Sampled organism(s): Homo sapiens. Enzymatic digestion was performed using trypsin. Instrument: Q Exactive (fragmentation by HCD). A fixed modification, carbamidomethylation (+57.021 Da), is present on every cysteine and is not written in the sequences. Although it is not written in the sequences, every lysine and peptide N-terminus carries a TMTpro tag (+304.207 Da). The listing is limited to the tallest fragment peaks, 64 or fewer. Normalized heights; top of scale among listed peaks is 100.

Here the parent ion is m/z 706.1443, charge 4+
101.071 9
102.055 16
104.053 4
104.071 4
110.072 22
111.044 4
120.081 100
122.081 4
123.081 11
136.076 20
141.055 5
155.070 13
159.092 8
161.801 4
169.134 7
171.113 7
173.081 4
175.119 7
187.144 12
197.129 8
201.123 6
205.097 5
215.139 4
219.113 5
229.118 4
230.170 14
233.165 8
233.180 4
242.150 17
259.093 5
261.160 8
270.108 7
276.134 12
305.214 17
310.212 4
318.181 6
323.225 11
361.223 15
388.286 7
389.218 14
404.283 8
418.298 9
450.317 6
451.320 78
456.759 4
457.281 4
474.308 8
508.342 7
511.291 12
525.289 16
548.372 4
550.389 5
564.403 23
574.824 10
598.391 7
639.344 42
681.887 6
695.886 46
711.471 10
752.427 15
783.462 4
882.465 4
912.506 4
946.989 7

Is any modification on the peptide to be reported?
None.

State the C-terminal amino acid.
Lysine, i.e. K.

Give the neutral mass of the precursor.
Neutral mass: 2820.548 Da; formula: (m/z − 1.00728) × 4.

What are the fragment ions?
[(451.32, "y1+"), (564.40, "y2+"), (711.47, "y3+"), (404.28, "b1+"), (783.46, "b4+"), (912.51, "b5+"), (456.76, "b5++"), (525.29, "b6++"), (574.82, "b7++"), (639.34, "b8++"), (695.89, "b9++"), (752.43, "b10++"), (882.47, "b12++"), (946.99, "b13++"), (201.12, "internal VE-CO"), (219.11, "internal FA"), (229.12, "internal VE"), (233.17, "internal FL-CO"), (259.09, "internal EE"), (261.16, "internal FL"), (102.06, "immonium E"), (104.05, "immonium M"), (110.07, "immonium H"), (120.08, "immonium F"), (305.21, "tag ion")]

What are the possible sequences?
VLHEEHVELLMEEFAFLK, firm, 99%

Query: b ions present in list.
b1, b4, b5, b6, b7, b8, b9, b10, b12 and b13.